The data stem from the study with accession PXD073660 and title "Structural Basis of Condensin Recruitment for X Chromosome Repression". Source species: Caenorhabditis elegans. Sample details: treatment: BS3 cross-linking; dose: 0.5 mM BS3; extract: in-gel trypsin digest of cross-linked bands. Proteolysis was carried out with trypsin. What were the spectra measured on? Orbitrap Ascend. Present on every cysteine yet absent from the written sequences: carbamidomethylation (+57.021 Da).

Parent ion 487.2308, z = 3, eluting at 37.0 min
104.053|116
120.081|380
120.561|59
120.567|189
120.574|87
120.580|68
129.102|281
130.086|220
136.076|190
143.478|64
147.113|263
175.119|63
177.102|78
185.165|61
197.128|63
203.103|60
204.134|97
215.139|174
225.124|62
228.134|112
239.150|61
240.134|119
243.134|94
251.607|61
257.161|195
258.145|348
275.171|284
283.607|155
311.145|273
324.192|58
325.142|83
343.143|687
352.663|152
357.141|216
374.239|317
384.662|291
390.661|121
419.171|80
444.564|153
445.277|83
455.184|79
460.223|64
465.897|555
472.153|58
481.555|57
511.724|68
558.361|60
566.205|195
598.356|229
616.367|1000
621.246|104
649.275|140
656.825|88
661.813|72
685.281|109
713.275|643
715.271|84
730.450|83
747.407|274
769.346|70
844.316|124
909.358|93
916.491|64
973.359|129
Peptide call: M(+15.99)DRM(+15.99)FMELVQK, very high
Precursor error: +2.5 ppm
Share of listed intensity explained: 63%
Taxon: Caenorhabditis elegans
Observed mass: 1458.671 Da
Order not fixed by the main ion series: D2-R3
Peaks accounted for:
* 104.053 = Imm-M
* 120.081 = Imm-F
* 129.102 = y1-H2O
* 130.086 = y1-NH3
* 147.113 = y1
* 215.139 = internal-EL-CO
* 225.124 = internal-EL-H2O
* 228.134 = internal-VQ
* 243.134 = internal-EL
* 257.161 = y2-H2O
* 258.145 = y2-NH3
* 275.171 = y2
* 283.607 = b4++
* 357.141 = b5++
* 374.239 = y3
* 419.171 = b3
* 465.897 = parent-CH4SO+++
* 481.555 = parent-NH3+++
* 566.205 = b4
* 598.356 = y5-H2O
* 616.367 = y5
* 649.275 = b5-CH4SO
* 656.825 = y10++
* 685.281 = a5
* 713.275 = b5
* 747.407 = y6
* 844.316 = b6
* 909.358 = b7-CH4SO
* 973.359 = b7